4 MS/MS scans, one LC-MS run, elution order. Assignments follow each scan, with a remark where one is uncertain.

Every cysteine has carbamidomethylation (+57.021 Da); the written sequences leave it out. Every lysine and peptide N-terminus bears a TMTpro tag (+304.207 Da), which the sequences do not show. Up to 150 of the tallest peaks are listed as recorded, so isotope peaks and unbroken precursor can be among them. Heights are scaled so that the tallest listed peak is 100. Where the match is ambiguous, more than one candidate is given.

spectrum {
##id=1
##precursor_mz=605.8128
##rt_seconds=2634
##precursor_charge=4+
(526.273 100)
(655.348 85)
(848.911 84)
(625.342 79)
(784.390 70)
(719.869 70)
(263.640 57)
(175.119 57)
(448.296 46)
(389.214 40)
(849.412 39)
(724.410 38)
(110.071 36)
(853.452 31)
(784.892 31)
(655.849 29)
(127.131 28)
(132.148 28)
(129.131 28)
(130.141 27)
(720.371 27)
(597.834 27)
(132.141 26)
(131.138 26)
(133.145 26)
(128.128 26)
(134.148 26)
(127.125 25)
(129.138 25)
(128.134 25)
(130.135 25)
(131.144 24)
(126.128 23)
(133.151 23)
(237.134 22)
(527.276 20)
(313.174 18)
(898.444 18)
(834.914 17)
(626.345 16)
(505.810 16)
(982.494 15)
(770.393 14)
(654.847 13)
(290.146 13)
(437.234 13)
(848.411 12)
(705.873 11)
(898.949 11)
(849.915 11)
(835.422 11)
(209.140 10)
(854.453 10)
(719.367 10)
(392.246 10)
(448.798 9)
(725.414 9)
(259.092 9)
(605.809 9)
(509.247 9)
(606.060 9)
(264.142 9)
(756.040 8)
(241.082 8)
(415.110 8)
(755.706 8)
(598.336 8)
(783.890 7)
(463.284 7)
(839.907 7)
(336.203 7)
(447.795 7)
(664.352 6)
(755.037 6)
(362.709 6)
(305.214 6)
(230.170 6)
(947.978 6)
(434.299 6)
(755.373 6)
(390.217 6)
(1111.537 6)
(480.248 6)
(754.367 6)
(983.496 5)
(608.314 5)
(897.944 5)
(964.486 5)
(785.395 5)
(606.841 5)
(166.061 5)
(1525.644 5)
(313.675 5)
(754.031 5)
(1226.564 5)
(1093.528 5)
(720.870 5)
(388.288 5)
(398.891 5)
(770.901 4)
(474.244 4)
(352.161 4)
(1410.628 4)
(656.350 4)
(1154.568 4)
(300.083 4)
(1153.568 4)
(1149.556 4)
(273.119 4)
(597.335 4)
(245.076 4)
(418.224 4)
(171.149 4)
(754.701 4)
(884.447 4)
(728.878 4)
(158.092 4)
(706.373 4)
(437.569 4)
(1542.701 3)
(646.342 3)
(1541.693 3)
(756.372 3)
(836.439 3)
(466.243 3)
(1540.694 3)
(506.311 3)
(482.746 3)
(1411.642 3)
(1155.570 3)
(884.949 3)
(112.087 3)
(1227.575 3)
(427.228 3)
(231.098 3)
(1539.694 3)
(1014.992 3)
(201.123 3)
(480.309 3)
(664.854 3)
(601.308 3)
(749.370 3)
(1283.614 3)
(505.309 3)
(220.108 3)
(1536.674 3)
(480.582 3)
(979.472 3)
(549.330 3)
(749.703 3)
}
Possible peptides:
#1 SAKDS[Dehydrated]DDEEEVVHVDR (prob. 0.70)
#2 SAKDSD[Dehydrated]DEEEVVHVDR (prob. 0.20)
Positional isomers that this scan does not fully resolve.
Peaks accounted for, assuming the first:
- y4+, 526.273
- b7++, 655.348
- b10++, 848.911
- y5+, 625.342
- b9++, 784.390
- b8++, 719.869
- y4++, 263.640
- y1+, 175.119
- b3++, 448.296
- y3+, 389.214
- b10++ isotope, 849.412
- y6+, 724.410
- Imm-H, 110.071
- y7+, 853.452
- b9++ isotope, 784.892
- b7++ isotope, 655.849
- reporter, 127.131
- reporter, 132.148
- reporter, 129.131
- reporter, 130.141
- b8++ isotope, 720.371
- b6++, 597.834
- reporter, 132.141
- reporter, 131.138
- reporter, 133.145
- reporter, 128.128
- reporter, 134.148
- reporter, 127.125
- reporter, 129.138
- reporter, 128.134
- reporter, 130.135
- reporter, 131.144
- reporter, 126.128
- reporter, 133.151
- internal-VH, 237.134
- y4+ isotope, 527.276
- y5++, 313.174
- b11++, 898.444
- y5+ isotope, 626.345
- b4++, 505.810
- y8+, 982.494
- y2+, 290.146
- b11++ isotope, 898.949
- b10++ 2nd isotope, 849.915
- internal-VH-CO, 209.140
- y7+ isotope, 854.453
- b1+, 392.246
- b3++ isotope, 448.798
- y6+ isotope, 725.414
- internal-EE, 259.092
- precursor++++, 605.809
- y4-NH3+, 509.247
- precursor++++ isotope, 606.060
- y4++ isotope, 264.142
- internal-EE-H2O, 241.082
- internal-DS[Dehydrated]DD, 415.110
- b6++ isotope, 598.336
- b2+, 463.284
- b10-H2O++, 839.907
- internal-VVH, 336.203
- y6++, 362.709
- tag ion, 305.214
- b12++, 947.978
- y3+ isotope, 390.217
- y9+, 1111.537
- y8+ isotope, 983.496
- y5-NH3+, 608.314
- y8-H2O+, 964.486
- b9++ 2nd isotope, 785.395
- y13+, 1525.644
- y5++ isotope, 313.675
- y10+, 1226.564
- y9-H2O+, 1093.528
- b8++ 2nd isotope, 720.870
- internal-HVD, 352.161
- b7++ 2nd isotope, 656.350
- internal-DS[Dehydrated]D, 300.083
- y2-NH3+, 273.119
- internal-DE, 245.076
- y7-H2O++, 418.224
- y1-NH3+, 158.092
- b7-H2O++, 646.342
- b4++ isotope, 506.311
- y8-H2O++, 482.746
- Imm-R-NH3, 112.087
- y10+ isotope, 1227.575
- y7++, 427.228
- internal-EE-CO, 231.098
- y15++, 1014.992
- precursor-H2O++++, 601.308
- y14++, 979.472

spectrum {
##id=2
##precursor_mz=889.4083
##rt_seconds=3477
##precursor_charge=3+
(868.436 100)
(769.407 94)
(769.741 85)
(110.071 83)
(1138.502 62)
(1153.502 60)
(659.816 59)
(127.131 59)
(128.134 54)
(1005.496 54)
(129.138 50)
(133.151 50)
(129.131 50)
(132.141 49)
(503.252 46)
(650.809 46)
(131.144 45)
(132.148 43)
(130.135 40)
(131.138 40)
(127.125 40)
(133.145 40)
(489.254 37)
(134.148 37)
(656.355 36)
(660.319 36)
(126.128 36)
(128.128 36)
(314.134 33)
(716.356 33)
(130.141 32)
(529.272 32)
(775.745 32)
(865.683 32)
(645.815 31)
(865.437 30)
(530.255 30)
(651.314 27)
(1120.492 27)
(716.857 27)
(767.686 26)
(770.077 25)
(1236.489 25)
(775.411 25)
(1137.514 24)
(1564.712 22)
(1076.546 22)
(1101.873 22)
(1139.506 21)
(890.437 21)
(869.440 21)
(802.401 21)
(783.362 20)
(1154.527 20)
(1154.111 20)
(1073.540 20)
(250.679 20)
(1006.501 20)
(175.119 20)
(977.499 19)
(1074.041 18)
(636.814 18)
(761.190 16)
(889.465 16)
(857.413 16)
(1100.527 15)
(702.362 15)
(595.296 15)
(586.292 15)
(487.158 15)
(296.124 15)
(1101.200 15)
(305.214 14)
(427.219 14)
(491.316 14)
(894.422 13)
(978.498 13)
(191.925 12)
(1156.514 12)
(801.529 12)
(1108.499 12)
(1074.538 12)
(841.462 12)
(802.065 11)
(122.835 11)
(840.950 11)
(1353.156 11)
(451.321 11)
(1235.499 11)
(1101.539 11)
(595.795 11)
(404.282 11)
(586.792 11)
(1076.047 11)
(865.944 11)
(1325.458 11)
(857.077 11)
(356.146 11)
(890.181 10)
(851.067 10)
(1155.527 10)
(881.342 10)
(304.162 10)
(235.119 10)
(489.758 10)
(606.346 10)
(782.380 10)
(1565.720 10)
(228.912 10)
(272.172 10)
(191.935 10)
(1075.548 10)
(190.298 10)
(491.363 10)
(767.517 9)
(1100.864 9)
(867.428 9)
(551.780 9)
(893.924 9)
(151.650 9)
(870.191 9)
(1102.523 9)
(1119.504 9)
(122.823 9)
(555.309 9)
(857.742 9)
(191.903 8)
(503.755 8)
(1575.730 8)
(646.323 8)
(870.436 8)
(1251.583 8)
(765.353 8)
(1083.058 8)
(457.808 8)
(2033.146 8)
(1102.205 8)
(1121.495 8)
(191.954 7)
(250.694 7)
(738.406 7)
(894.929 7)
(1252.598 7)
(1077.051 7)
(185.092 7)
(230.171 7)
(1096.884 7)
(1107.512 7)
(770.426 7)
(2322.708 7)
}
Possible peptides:
#1 SYTPDHPSELPEEPSS[Phospho]PQER (prob. 0.75)
#2 SYTPDHPSELPEEPS[Phospho]SPQER (prob. 0.25)
Positional isomers that this scan does not fully resolve.
Peaks accounted for, assuming the first:
- b5+, 868.436
- Imm-H, 110.071
- b9++, 659.816
- reporter, 127.131
- reporter, 128.134
- b6+, 1005.496
- reporter, 129.138
- reporter, 133.151
- reporter, 129.131
- reporter, 132.141
- b6++, 503.252
- b9-H2O++, 650.809
- reporter, 131.144
- reporter, 132.148
- reporter, 130.135
- reporter, 131.138
- reporter, 127.125
- reporter, 133.145
- reporter, 134.148
- b3+, 656.355
- b9++ isotope, 660.319
- reporter, 126.128
- reporter, 128.128
- internal-TPD, 314.134
- b10++, 716.356
- reporter, 130.141
- y4+, 529.272
- b9-H2O++ isotope, 651.314
- b10++ isotope, 716.857
- y10-H3PO4+, 1137.514
- b5+ isotope, 869.440
- b6+ isotope, 1006.501
- y1+, 175.119
- a6+, 977.499
- b8++, 595.296
- b8-H2O++, 586.292
- internal-TPD-H2O, 296.124
- tag ion, 305.214
- internal-PSEL, 427.219
- b13++ isotope, 894.422
- a6+ isotope, 978.498
- y10+, 1235.499
- b8++ isotope, 595.795
- b8-H2O++ isotope, 586.792
- internal-PEE, 356.146
- y2+, 304.162
- y7-H3PO4+, 782.380
- b7++, 551.780
- b13++, 893.924
- b2+, 555.309
- b6++ isotope, 503.755
- b5+ 2nd isotope, 870.436
- b13++ 2nd isotope, 894.929

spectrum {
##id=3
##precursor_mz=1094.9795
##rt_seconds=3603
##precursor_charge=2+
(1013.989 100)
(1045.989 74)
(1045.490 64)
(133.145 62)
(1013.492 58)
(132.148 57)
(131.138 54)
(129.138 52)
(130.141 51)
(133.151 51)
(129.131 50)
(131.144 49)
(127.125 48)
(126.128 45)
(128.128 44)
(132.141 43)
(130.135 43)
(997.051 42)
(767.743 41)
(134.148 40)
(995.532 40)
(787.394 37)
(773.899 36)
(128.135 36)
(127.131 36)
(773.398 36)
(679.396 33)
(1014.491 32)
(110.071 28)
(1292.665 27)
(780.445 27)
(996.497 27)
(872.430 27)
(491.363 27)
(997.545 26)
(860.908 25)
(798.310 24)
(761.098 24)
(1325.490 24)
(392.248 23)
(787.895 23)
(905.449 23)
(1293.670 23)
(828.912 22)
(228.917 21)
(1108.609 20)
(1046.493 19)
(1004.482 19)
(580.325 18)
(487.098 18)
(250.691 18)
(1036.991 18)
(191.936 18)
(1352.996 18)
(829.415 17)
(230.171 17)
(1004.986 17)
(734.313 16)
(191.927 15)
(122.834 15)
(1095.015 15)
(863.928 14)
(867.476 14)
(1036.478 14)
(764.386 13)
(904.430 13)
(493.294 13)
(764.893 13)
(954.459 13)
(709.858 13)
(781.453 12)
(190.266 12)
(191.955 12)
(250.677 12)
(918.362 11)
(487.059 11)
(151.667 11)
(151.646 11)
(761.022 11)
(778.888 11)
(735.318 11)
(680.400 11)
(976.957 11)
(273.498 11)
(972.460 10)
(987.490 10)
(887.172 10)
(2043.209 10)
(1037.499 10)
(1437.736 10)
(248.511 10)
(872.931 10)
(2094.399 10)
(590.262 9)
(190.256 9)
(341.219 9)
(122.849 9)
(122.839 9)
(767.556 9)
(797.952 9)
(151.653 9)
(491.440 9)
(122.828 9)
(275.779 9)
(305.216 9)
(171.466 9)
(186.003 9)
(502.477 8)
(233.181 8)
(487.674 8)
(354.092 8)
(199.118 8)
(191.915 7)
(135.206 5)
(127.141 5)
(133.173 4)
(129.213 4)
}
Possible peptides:
#1 STSVTSQIS[Phospho]N[Deamidated]GSHM[Oxidation]SYT via the M+1 peak (prob. 0.90)
Peaks accounted for:
- precursor-H3PO4++ isotope, 1045.989
- precursor-H3PO4++, 1045.490
- reporter, 133.145
- reporter, 132.148
- reporter, 131.138
- reporter, 129.138
- reporter, 130.141
- reporter, 133.151
- reporter, 129.131
- reporter, 131.144
- reporter, 127.125
- reporter, 126.128
- reporter, 128.128
- reporter, 132.141
- reporter, 130.135
- reporter, 134.148
- b7+, 995.532
- b13-H3PO4++, 787.394
- reporter, 128.135
- reporter, 127.131
- b4+, 679.396
- Imm-H, 110.071
- b10-H3PO4+, 1292.665
- b5+, 780.445
- b14-H3PO4++, 860.908
- y7+, 798.310
- b1+, 392.248
- b13-H3PO4++ isotope, 787.895
- b10-H3PO4+ isotope, 1293.670
- b8+, 1108.609
- precursor-H3PO4++ 2nd isotope, 1046.493
- b3+, 580.325
- y7-CH4SO+, 734.313
- b6+, 867.476
- b15-H3PO4++, 904.430
- b2+, 493.294
- b5+ isotope, 781.453
- y7-CH4SO+ isotope, 735.318
- b4+ isotope, 680.400
- y5-CH4SO+, 590.262
- tag ion, 305.216

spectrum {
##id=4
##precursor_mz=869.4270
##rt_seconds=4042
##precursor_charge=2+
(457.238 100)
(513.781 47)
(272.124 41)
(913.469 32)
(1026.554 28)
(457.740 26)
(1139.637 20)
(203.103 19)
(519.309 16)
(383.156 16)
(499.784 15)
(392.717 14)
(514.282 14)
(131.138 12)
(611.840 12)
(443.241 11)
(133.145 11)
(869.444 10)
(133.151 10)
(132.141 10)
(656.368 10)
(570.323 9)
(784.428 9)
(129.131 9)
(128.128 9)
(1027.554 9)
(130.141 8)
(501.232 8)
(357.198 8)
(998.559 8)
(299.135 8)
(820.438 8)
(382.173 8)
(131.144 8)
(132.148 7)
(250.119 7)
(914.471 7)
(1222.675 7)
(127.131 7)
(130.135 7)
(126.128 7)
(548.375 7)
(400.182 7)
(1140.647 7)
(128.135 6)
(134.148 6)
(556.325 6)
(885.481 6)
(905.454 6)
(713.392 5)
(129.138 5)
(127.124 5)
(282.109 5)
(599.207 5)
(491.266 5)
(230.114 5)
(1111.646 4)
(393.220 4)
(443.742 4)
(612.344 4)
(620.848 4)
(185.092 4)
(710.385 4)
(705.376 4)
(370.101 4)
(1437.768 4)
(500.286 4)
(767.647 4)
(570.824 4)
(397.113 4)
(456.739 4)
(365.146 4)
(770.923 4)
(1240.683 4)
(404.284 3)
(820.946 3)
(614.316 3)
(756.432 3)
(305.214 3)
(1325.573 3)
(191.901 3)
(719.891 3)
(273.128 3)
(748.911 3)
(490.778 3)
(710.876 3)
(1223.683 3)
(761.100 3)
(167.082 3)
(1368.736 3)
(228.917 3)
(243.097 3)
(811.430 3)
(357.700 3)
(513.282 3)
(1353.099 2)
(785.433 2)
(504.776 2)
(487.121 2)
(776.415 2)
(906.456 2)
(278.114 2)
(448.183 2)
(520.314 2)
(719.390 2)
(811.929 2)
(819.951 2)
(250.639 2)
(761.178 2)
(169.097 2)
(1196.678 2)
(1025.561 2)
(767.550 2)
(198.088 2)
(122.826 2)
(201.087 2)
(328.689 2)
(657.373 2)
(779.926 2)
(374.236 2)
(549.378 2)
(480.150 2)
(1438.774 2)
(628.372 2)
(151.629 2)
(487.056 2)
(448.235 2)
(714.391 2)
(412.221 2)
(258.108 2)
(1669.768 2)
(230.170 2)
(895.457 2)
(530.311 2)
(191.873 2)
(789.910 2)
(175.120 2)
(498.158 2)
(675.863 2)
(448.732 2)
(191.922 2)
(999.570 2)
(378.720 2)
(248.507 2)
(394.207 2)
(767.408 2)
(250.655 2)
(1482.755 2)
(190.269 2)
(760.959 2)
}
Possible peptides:
#1 VDHGAEIITQS[Phospho]PS (prob. 0.99)
Peaks accounted for:
- b6++, 457.238
- b7++, 513.781
- y3-H3PO4+, 272.124
- b6+, 913.469
- b7+, 1026.554
- b6++ isotope, 457.740
- b8+, 1139.637
- y2+, 203.103
- b2+, 519.309
- b7++ isotope, 514.282
- reporter, 131.138
- b9-H2O++, 611.840
- reporter, 133.145
- reporter, 133.151
- reporter, 132.141
- b3+, 656.368
- b8++, 570.323
- b5+, 784.428
- reporter, 129.131
- reporter, 128.128
- b7+ isotope, 1027.554
- reporter, 130.141
- y5-H3PO4+, 501.232
- a7+, 998.559
- precursor-H3PO4++, 820.438
- reporter, 131.144
- reporter, 132.148
- b6+ isotope, 914.471
- b9-H2O+, 1222.675
- reporter, 127.131
- reporter, 130.135
- reporter, 126.128
- y4-H3PO4+, 400.182
- b8+ isotope, 1140.647
- reporter, 128.135
- reporter, 134.148
- a6+, 885.481
- b4+, 713.392
- reporter, 129.138
- reporter, 127.124
- y5+, 599.207
- internal-TQ, 230.114
- a8+, 1111.646
- b9-H2O++ isotope, 612.344
- b9++, 620.848
- y2-H2O+, 185.092
- y3+, 370.101
- b11-H3PO4+, 1437.768
- b8++ isotope, 570.824
- internal-TQS[Phospho], 397.113
- b9+, 1240.683
- b1+, 404.284
- precursor-H3PO4++ isotope, 820.946
- y6-H3PO4+, 614.316
- a5+, 756.432
- tag ion, 305.214
- b11-H3PO4++ isotope, 719.891
- y3-H3PO4+ isotope, 273.128
- b9-H2O+ isotope, 1223.683
- b10+, 1368.736
- b5+ isotope, 785.433
- b7-H2O++, 504.776
- b2+ isotope, 520.314
- b11-H3PO4++, 719.390
- internal-AE, 201.087
- b3+ isotope, 657.373
- y4-H2O+, 480.150
- b11-H3PO4+ isotope, 1438.774
- a3+, 628.372
- b6-H2O++, 448.235
- b4+ isotope, 714.391
- internal-GAE, 258.108
- b6-H2O+, 895.457
- y4+, 498.158
- b6-H2O++ isotope, 448.732
- a7+ isotope, 999.570

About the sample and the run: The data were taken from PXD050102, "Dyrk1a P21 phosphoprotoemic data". Material from Mus musculus was analysed. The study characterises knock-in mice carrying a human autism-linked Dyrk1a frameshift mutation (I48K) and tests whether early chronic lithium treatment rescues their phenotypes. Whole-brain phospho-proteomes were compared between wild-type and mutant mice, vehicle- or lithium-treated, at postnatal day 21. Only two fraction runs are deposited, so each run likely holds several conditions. Sample conditions: material: whole brain; time: postnatal day 21; extract: phosphopeptide immunoaffinity enrichment. Enzyme used for proteolysis: trypsin. Spectra from Orbitrap Fusion, fragmentation method HCD.